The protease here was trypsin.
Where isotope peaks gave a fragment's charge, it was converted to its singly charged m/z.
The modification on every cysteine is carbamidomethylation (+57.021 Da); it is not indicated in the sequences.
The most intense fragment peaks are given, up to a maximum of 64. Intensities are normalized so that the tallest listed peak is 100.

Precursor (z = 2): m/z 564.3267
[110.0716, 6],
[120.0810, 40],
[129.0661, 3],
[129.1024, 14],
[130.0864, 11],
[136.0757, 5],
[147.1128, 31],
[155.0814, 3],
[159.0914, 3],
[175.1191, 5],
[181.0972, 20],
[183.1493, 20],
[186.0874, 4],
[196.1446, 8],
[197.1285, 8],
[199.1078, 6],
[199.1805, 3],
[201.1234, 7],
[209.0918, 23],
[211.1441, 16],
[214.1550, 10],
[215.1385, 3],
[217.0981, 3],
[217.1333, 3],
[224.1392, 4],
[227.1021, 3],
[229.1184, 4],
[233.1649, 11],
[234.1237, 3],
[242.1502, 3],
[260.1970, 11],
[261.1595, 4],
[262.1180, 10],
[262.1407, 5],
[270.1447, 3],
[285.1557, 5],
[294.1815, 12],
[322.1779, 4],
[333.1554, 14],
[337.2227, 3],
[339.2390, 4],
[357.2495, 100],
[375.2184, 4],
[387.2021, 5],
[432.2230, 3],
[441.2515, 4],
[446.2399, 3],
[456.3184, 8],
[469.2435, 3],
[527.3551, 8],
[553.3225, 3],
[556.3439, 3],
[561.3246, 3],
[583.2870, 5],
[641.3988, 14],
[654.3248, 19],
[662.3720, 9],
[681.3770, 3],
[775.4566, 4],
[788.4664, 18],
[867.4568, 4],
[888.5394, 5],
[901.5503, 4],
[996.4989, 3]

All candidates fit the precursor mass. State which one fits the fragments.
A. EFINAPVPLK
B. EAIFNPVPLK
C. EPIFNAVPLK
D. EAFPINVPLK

C fits best. The b and y ions that match come to 4 for A, 4 for B, 9 for C and 4 for D.

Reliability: confident
Ion assignments: y3+ at 357.2495, immonium F at 120.0810, y1+ at 147.1128, b2-H2O+ at 209.0918, internal-PI-CO at 183.1493, b6-H2O+ at 654.3248, y7+ at 788.4664, internal-PI at 211.1441, internal-FNA at 333.1554, y1-H2O+ at 129.1024, y6+ at 641.3988, y1-NH3+ at 130.0864, y2+ at 260.1970, internal-IF-CO at 233.1649, internal-FN at 262.1180, y4+ at 456.3184, y5+ at 527.3551, internal-VP at 197.1285, a2+ at 199.1078, b5-H2O+ at 583.2870, internal-NAV at 285.1557, y3-H2O+ at 339.2390, internal-IF at 261.1595, y8+ at 901.5503, b3-H2O+ at 322.1779, internal-NA at 186.0874, internal-IFNA at 446.2399, b4-H2O+ at 469.2435, internal-FNAV at 432.2230, internal-FN-CO at 234.1237, b2+ at 227.1021